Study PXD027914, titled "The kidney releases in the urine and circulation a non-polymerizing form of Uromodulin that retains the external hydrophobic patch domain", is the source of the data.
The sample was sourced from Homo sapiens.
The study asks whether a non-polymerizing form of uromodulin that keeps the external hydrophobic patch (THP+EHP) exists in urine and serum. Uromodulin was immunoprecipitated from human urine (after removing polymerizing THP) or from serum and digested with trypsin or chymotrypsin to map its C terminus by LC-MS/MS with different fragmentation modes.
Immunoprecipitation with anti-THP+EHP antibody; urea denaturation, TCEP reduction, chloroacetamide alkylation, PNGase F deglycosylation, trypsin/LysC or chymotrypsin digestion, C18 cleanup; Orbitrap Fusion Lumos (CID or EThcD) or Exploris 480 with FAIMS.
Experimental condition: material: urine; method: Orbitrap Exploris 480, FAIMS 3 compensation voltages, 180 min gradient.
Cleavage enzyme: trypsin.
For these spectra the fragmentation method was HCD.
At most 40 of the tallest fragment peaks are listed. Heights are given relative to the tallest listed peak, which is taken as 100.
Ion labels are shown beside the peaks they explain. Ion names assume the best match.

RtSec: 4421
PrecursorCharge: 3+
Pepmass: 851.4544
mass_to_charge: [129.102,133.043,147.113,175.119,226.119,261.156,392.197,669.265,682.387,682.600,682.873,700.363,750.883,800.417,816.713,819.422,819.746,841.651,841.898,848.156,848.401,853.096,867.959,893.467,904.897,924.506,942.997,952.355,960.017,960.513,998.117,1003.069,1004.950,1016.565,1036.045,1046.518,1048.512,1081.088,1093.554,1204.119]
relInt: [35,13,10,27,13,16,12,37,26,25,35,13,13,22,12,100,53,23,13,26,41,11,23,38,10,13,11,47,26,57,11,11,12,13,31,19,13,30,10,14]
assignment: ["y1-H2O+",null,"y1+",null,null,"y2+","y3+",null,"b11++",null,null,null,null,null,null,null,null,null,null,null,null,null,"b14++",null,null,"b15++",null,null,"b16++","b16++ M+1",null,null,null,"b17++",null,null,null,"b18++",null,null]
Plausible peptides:
1) LIRQEERLPIDENQLALEMNK (confidence 90%)
Mods: none; Formula: C109H186N32O36S; Theoretical neutral mass: 2551.3428 Da; Intensity explained: 27%; Bonds covered: 8 of 20; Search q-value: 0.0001; Stretches of unproven order: L1-D11, E12-Q14